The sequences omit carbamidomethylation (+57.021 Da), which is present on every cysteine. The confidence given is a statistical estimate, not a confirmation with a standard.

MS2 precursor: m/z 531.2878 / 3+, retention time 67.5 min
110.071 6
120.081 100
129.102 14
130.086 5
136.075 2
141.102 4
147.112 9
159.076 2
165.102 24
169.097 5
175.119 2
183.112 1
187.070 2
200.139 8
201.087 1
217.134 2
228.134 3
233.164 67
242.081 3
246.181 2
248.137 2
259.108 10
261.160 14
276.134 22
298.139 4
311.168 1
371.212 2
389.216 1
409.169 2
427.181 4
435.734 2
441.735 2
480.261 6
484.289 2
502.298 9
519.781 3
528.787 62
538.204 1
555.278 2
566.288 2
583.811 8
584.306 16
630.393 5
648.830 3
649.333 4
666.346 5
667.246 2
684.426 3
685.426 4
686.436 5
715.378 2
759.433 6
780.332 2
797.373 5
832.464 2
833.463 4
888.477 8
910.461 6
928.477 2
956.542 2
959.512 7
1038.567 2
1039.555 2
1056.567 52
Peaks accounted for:
| m/z | ion |
|---|---|
| 147.112 | y1 |
| 502.298 | y6 |
| 630.393 | y7 |
| 759.433 | y8 |
| 888.477 | y9 |
| 959.512 | y10 |
| 480.261 | y10++ |
| 1056.567 | y11 |
| 528.787 | y11++ |
| 666.346 | y13++ |
| 261.160 | b2 |
| 129.102 | y1-H2O |
| 130.086 | y1-NH3 |
| 371.212 | y8-H2O++ |
| 435.734 | y9-H2O++ |
| 519.781 | y11-H2O++ |
| 583.811 | y12-H2O++ |
| 584.306 | y12-NH3++ |
| 233.164 | a2 |
| 141.102 | int PA-CO |
| 169.097 | int PA |
| 201.087 | int AE |
| 248.137 | int FQ-CO |
| 276.134 | int FQ |
| 298.139 | int PAE |
| 389.216 | int IFQ |
| 427.181 | int PAEE |
| 555.278 | int PAEEK |
| 120.081 | Imm-F |
Peptide call: FIFQPAEEKGGGALK
ID confidence: 0.99
Could also be: nothing close
Error: +0.6 ppm; Share of listed intensity explained: 78%; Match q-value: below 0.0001; Protein match: Amidohydrolase amhX (BATR1942_20150, A0ABM5M4H0); Protein positions: 118-132; Organism: Bacillus atrophaeus; Observed mass: 1590.842 Da; Residues the ladder does not order: F1-I2, F3-Q4, G10-L14

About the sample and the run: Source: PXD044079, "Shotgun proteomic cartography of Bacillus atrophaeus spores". Organism of origin: Bacillus atrophaeus ATCC 9372. Experimental condition: strain: ATCC 9372; material: spores; extract: SDS-PAGE single band, trypsin digest. Digestion protease: trypsin. The experiment used Q Exactive HF as its mass spectrometer.